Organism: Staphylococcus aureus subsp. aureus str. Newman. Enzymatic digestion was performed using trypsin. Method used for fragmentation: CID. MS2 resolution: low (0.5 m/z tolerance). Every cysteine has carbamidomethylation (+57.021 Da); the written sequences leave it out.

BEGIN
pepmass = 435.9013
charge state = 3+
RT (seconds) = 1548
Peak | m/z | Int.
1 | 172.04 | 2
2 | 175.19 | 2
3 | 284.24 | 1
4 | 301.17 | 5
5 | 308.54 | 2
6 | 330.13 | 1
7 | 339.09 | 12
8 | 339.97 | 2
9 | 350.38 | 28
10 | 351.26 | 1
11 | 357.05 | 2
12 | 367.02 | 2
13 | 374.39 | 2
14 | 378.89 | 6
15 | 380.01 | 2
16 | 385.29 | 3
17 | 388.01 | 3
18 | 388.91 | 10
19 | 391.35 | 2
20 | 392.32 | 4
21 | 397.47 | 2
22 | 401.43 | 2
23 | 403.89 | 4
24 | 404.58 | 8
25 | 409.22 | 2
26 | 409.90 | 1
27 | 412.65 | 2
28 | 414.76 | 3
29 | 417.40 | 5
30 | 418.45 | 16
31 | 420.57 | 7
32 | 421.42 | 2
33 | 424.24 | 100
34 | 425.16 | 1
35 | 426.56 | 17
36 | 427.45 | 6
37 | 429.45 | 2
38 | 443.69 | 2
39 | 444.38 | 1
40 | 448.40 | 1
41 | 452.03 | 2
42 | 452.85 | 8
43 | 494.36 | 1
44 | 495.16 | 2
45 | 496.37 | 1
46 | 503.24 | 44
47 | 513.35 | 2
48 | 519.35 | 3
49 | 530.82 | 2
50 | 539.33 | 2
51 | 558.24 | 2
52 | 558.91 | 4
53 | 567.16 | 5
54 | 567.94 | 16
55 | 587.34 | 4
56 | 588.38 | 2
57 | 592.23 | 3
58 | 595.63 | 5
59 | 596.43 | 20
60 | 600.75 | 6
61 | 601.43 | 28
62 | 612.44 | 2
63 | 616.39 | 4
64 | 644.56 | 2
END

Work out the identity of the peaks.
{"y3 +AK[Label:13C(6)15N(2)]R[Label:13C(6)15N(4)]": 392.32, "y6^2 +GEV": 339.09, "y7^2 +V": 388.91, "y8^2 +Q": 452.85, "y9^2 +T": 503.24, "y10^2 +E": 567.94, "y11^2 +G": 596.43, "b2 +NG": 172.04, "b3 +E": 301.17}

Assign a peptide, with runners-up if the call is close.
NGETQVGEVAK[Label:13C(6)15N(2)]R[Label:13C(6)15N(4)]
Match confidence: 0.99

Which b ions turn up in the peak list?
b2 and b3.

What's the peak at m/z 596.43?
At m/z 596.43 the ion is y11^2, which denotes the last 11 residues (GETQVGEVAKR), charge 2+.